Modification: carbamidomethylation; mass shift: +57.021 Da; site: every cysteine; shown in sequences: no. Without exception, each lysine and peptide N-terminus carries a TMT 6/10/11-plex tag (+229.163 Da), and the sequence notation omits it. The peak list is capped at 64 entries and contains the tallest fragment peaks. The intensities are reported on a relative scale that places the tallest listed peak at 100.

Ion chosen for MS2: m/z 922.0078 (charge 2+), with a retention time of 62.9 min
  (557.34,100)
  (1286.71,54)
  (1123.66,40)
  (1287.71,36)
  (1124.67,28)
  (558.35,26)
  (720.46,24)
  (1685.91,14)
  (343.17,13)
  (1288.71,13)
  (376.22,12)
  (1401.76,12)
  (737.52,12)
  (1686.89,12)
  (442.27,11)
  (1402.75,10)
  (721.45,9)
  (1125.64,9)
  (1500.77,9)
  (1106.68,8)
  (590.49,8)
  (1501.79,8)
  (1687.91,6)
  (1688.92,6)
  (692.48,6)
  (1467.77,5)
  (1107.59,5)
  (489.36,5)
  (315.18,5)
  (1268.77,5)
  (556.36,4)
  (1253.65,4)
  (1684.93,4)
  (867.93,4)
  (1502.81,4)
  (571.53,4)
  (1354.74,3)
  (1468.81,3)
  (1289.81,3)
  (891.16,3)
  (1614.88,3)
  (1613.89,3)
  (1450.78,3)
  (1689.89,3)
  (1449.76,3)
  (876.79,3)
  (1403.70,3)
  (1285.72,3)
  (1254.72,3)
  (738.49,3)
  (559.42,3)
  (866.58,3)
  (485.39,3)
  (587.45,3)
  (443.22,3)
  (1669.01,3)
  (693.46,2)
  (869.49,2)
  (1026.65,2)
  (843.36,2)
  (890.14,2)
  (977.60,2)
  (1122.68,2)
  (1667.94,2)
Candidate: LVDYPCEFTIK - very strong
PTMs: only the fixed ones | Molecular formula: C80[13C]8H137N15[15N]2O23S | Monoisotopic mass: 1842.0003 Da | Intensity explained: 78% | Bond coverage: 10 of 10 | Neutral mass: 1842.001 Da
Interpreted peaks:
343.17 → b1
376.22 → y1
442.27 → b2
443.22 → b2 M+1
489.36 → y2
557.34 → b3
558.35 → b3 M+1
590.49 → y3
692.48 → a4
720.46 → b4
721.45 → b4 M+1
737.52 → y4
738.49 → y4 M+1
866.58 → y5
977.60 → b6
1026.65 → y6
1106.68 → b7
1107.59 → b7 M+1
1123.66 → y7
1124.67 → y7 M+1
1253.65 → b8
1254.72 → b8 M+1
1268.77 → y8-H2O
1286.71 → y8
1287.71 → y8 M+1
1354.74 → b9
1401.76 → y9
1402.75 → y9 M+1
1449.76 → b10-H2O
1450.78 → b10-NH3
1467.77 → b10
1468.81 → b10 M+1
1500.77 → y10
1501.79 → y10 M+1

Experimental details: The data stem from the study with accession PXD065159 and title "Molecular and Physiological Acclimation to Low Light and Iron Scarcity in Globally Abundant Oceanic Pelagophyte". Organism(s): Pelagomonas calceolata. Sample conditions: strain: CCMP1756; material: cells; medium: Aquil synthetic seawater; mixed conditions: iron replete, deplete and resupply at high and low light, day and night, plus pooled reference; fraction: 3. Protein cleavage by trypsin. Fragmentation by CID; spectra measured on LTQ Orbitrap Velos. Fragments were measured at unit resolution, so match them within 0.5 m/z.